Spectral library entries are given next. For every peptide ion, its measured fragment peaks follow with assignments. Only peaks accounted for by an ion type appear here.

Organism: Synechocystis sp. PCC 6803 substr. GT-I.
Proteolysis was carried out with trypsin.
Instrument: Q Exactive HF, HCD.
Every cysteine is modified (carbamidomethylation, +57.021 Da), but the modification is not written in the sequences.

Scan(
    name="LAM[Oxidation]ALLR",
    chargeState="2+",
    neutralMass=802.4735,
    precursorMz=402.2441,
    ms2=[(86.097, 1.00, "imm. L/I"), (104.053, 0.03, "imm. M"), (112.087, 0.02, "imm. R-NH3"), (157.134, 0.37, "a2"), (158.093, 0.05, "y1-NH3"), (175.119, 0.44, "y1"), (185.129, 0.26, "b2"), (191.085, 0.02, "internal AM[Oxidation]-CO"), (219.080, 0.03, "internal AM[Oxidation]"), (278.184, 0.12, "y5-CH4SO²⁺"), (288.204, 0.11, "y2"), (290.118, 0.02, "internal AM[Oxidation]A"), (310.182, 0.02, "y5²⁺"), (313.702, 0.10, "y6-CH4SO²⁺"), (332.164, 0.03, "b3"), (345.702, 0.05, "y6²⁺"), (370.246, 0.08, "prec-CH4SO²⁺"), (472.324, 0.27, "y4"), (555.361, 0.16, "y5-CH4SO"), (619.361, 0.10, "y5"), (626.397, 0.09, "y6-CH4SO"), (690.397, 0.03, "y6")]
)
Confidence: very strong, 99%

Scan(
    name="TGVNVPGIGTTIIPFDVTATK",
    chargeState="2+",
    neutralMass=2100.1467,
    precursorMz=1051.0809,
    ms2=[(147.113, 0.04, "y1"), (155.081, 0.06, "internal PG"), (159.077, 0.03, "b2"), (186.124, 0.09, "internal VN-CO"), (214.119, 0.14, "internal VN"), (248.161, 0.04, "y2"), (258.145, 0.12, "b3"), (268.166, 0.08, "internal PGI"), (271.140, 0.07, "internal GVN"), (319.198, 0.03, "y3"), (325.187, 0.04, "internal PGIG"), (344.193, 0.03, "a4"), (354.177, 0.12, "b4-H2O"), (355.160, 0.07, "b4-NH3"), (360.155, 0.03, "internal PFD"), (370.208, 0.04, "internal GVNV"), (372.188, 0.47, "b4"), (420.245, 0.07, "y4"), (426.234, 0.27, "internal PGIGT"), (443.261, 0.27, "a5"), (453.246, 0.07, "b5-H2O"), (454.229, 0.24, "b5-NH3"), (471.256, 0.48, "b5"), (519.314, 0.06, "y5"), (634.341, 0.04, "y6"), (710.423, 0.03, "a8"), (738.414, 0.11, "b8"), (806.950, 0.07, "y16-H2O²⁺"), (815.956, 0.33, "y16²⁺"), (860.452, 0.03, "y8-H2O"), (865.489, 0.05, "y17²⁺"), (878.462, 0.82, "y8"), (991.546, 0.22, "y9"), (1104.632, 0.08, "y10"), (1205.681, 0.11, "y11"), (1306.727, 0.08, "y12"), (1363.747, 0.34, "y13"), (1476.831, 0.03, "y14"), (1533.854, 0.07, "y15"), (1612.897, 0.08, "y16-H2O"), (1630.906, 1.00, "y16")]
)
Confidence: very strong, 99%

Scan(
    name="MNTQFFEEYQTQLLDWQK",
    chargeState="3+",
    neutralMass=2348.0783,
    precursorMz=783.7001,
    ms2=[(212.103, 0.22, "internal TQ-H2O"), (216.098, 0.10, "internal NT"), (229.064, 0.13, "b2-NH3"), (230.114, 0.56, "internal TQ"), (246.091, 0.48, "b2"), (257.161, 0.16, "y2-H2O"), (258.145, 0.28, "y2-NH3"), (259.093, 0.20, "internal EE"), (267.149, 0.12, "internal FF-CO"), (274.119, 0.10, "internal DW-CO"), (275.171, 0.28, "y2"), (277.118, 0.23, "internal FE"), (292.129, 0.32, "internal YQ"), (295.144, 0.14, "internal FF"), (302.114, 0.13, "internal DW"), (315.145, 0.18, "internal WQ"), (329.128, 0.12, "b3-H2O"), (343.197, 0.10, "internal TQL"), (347.138, 0.24, "b3"), (377.181, 0.11, "internal TQF"), (406.158, 0.18, "internal FEE"), (424.186, 0.10, "internal FFE"), (456.751, 0.09, "y7-H2O²⁺"), (457.187, 0.16, "b4-H2O"), (458.167, 0.10, "b4-NH3"), (461.251, 0.70, "y3"), (475.197, 0.21, "b4"), (491.225, 0.09, "internal NTQF"), (553.229, 0.11, "internal FFEE"), (571.305, 0.15, "y9-H2O²⁺"), (576.278, 1.00, "y4"), (604.255, 0.11, "b5-H2O"), (605.238, 0.13, "b5-NH3"), (622.265, 0.32, "b5"), (689.361, 1.00, "y5"), (751.321, 0.14, "b6-H2O"), (752.309, 0.18, "b6-NH3"), (769.334, 0.15, "b6"), (802.446, 0.92, "y6"), (880.364, 0.12, "b7-H2O"), (881.354, 0.14, "b7-NH3"), (898.376, 0.13, "b7"), (912.495, 0.09, "y7-H2O"), (913.479, 0.39, "y7-NH3"), (930.504, 0.31, "y7"), (1009.408, 0.17, "b8-H2O"), (1010.398, 0.28, "b8-NH3"), (1027.418, 0.27, "b8"), (1031.552, 0.99, "y8"), (1141.601, 0.11, "y9-H2O"), (1142.589, 0.26, "y9-NH3"), (1159.613, 0.20, "y9"), (1173.462, 0.10, "b9-NH3"), (1304.663, 0.09, "y10-H2O"), (1322.673, 0.11, "y10")]
)
Confidence: very strong, 99%

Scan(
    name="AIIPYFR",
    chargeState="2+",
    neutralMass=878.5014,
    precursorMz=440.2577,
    ms2=[(70.066, 0.11, "imm. P"), (86.097, 1.00, "imm. L/I"), (157.134, 0.63, "a2"), (175.119, 0.09, "y1"), (185.129, 0.59, "b2"), (211.145, 0.02, "internal IP"), (233.128, 0.06, "internal PY-CO"), (261.124, 0.05, "internal PY"), (291.655, 0.34, "y4²⁺"), (298.213, 0.03, "b3"), (305.162, 0.04, "y2-NH3"), (322.187, 0.05, "y2"), (348.197, 0.02, "y5²⁺"), (408.191, 0.02, "internal PYF"), (468.224, 0.02, "y3-NH3"), (485.251, 0.10, "y3"), (564.293, 0.01, "y4-H2O"), (565.278, 0.06, "y4-NH3"), (582.304, 0.93, "y4"), (695.388, 0.15, "y5")]
)
Confidence: very strong, 99%

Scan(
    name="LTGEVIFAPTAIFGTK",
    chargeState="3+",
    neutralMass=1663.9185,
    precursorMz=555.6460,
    ms2=[(120.081, 1.00, "imm. F"), (147.113, 0.05, "y1"), (159.077, 0.05, "internal TG"), (171.113, 0.11, "internal PT-CO"), (185.129, 0.05, "internal AI"), (185.165, 0.06, "internal VI-CO"), (187.071, 0.10, "internal GE"), (187.144, 0.17, "a2"), (199.108, 0.08, "internal PT"), (213.160, 0.05, "internal VI"), (215.139, 0.17, "b2"), (229.118, 0.06, "internal EV"), (233.165, 0.06, "internal IF-CO"), (248.161, 0.04, "y2"), (252.135, 0.07, "internal APT-H2O"), (261.160, 0.09, "internal IF"), (270.145, 0.08, "internal APT"), (286.140, 0.20, "internal GEV"), (288.119, 0.15, "internal TGE"), (305.182, 0.13, "y3"), (332.197, 0.05, "internal IFA"), (383.193, 0.04, "b4-H2O"), (383.229, 0.06, "internal PTAI"), (387.187, 0.18, "internal TGEV"), (399.225, 0.04, "internal GEVI"), (401.203, 0.10, "b4"), (417.740, 0.58, "y8²⁺"), (452.251, 0.25, "y4"), (472.279, 0.07, "a5"), (482.259, 0.08, "b5-H2O"), (500.272, 0.23, "b5"), (565.335, 0.12, "y5"), (585.361, 0.06, "a6"), (595.345, 0.08, "b6-H2O"), (613.356, 0.19, "b6"), (636.372, 0.28, "y6"), (719.407, 0.05, "y7-H2O"), (737.419, 0.36, "y7"), (742.415, 0.06, "b7-H2O"), (760.422, 0.09, "b7"), (816.461, 0.19, "y8-H2O"), (834.472, 0.82, "y8"), (887.502, 0.08, "y9-H2O"), (905.510, 0.14, "y9"), (1034.574, 0.07, "y10-H2O"), (1052.580, 0.11, "y10")]
)
Confidence: very strong, 99%

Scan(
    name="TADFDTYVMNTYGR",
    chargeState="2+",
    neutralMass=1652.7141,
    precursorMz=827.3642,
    ms2=[(120.081, 0.13, "imm. F"), (136.076, 0.12, "imm. Y"), (145.097, 0.55, "a2"), (173.092, 0.48, "b2"), (175.119, 0.17, "y1"), (217.082, 0.05, "internal DT"), (232.140, 0.16, "y2"), (235.108, 0.27, "internal DF-CO"), (263.103, 0.19, "internal DF"), (265.119, 0.05, "internal TY"), (270.109, 0.09, "b3-H2O"), (288.119, 0.91, "b3"), (346.140, 0.06, "internal FDT-H2O"), (364.151, 0.07, "internal FDT"), (378.130, 0.15, "internal DFD"), (395.204, 0.13, "y3"), (407.192, 0.14, "a4"), (435.188, 0.06, "b4"), (449.167, 0.06, "internal ADFD"), (479.177, 0.08, "internal DFDT"), (496.252, 0.16, "y4"), (532.203, 0.08, "b5-H2O"), (550.215, 0.12, "b5"), (610.295, 0.36, "y5"), (633.250, 0.08, "b6-H2O"), (651.263, 0.05, "b6"), (724.306, 0.07, "y6-NH3"), (741.335, 0.95, "y6"), (796.317, 0.08, "b7-H2O"), (840.404, 1.00, "y7"), (1003.467, 0.83, "y8"), (1104.515, 0.72, "y9"), (1201.532, 0.10, "y10-H2O"), (1219.542, 0.75, "y10"), (1366.611, 0.30, "y11"), (1463.625, 0.05, "y12-H2O"), (1481.638, 0.38, "y12")]
)
Confidence: very strong, 99%